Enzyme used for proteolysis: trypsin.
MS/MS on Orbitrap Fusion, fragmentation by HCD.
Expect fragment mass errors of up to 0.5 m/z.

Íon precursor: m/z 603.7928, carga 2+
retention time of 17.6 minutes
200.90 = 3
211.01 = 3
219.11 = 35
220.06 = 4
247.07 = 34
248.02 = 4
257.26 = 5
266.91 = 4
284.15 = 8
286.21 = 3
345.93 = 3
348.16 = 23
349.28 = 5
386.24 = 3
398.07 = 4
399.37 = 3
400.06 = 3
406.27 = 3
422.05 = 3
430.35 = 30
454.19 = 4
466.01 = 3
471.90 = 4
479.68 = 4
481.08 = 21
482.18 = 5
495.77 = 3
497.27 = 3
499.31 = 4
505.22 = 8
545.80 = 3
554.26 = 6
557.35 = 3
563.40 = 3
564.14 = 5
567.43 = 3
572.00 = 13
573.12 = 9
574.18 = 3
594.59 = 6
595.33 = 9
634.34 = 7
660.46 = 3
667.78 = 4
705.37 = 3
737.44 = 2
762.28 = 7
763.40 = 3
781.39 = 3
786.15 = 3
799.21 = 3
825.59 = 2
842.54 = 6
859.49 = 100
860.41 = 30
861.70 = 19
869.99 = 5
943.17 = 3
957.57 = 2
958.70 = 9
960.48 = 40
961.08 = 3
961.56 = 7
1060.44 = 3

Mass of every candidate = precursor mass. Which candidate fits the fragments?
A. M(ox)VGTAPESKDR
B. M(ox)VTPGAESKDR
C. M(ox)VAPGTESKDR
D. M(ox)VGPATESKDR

The peptide is M(ox)VTPGAESKDR (B).

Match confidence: 99%
Peak assignments:
m/z 859.49: y8+
m/z 960.48: y9+
m/z 219.11: a2+
m/z 247.07: b2+
m/z 860.41: y8+ M+1
m/z 430.35: y8++
m/z 348.16: b3+
m/z 481.08: y9++
m/z 505.22: y4+
m/z 762.28: y7+
m/z 634.34: y5+
m/z 763.40: y7+ M+1
m/z 705.37: y6+